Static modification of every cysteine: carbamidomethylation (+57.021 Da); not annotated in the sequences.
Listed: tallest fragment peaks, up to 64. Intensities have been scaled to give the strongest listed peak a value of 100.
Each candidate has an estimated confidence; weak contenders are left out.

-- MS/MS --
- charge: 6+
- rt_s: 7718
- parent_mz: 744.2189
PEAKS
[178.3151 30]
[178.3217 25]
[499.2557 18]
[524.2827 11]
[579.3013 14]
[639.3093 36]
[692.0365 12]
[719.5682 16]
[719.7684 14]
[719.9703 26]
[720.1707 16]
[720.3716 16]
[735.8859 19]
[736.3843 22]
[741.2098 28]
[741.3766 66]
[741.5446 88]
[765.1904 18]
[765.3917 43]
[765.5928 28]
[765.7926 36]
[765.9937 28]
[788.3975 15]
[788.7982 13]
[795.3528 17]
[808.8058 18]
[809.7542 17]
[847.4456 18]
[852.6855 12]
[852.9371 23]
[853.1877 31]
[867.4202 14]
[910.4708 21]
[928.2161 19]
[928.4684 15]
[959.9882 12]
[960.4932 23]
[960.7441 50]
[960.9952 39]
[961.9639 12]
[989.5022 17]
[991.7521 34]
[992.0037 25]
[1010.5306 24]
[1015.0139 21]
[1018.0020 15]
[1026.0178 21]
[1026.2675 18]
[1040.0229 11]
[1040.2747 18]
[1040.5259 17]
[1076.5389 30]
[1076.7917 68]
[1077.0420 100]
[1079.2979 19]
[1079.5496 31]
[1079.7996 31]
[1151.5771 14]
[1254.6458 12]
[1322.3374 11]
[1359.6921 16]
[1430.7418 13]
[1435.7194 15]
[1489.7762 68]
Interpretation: MRGHQAAQLDPLGLWKRPAPADLSINHYGLTNADLDTTFR - 60%
Measured neutral mass: 4459.270 Da
Labelled peaks: c4 = 499.2557 | y4 = 524.2827 | y5 = 639.3093 | b14-H2O(2+) = 735.8859 | b14-H2O(2+) isotope = 736.3843 | precursor-H2O(6+) = 741.2098 | precursor-NH3(6+) = 741.3766 | precursor-NH3(6+) isotope = 741.5446 | y7 = 867.4202 | c9 = 1010.5306 | z18(2+) = 1018.0020 | y18(2+) = 1026.0178

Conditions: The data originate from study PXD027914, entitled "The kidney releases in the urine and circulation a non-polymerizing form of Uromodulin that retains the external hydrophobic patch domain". The sample: organism: Homo sapiens; method: Orbitrap Fusion Lumos, trypsin digest, EThcD. Digestion protease: trypsin. Fragmentation = EThcD.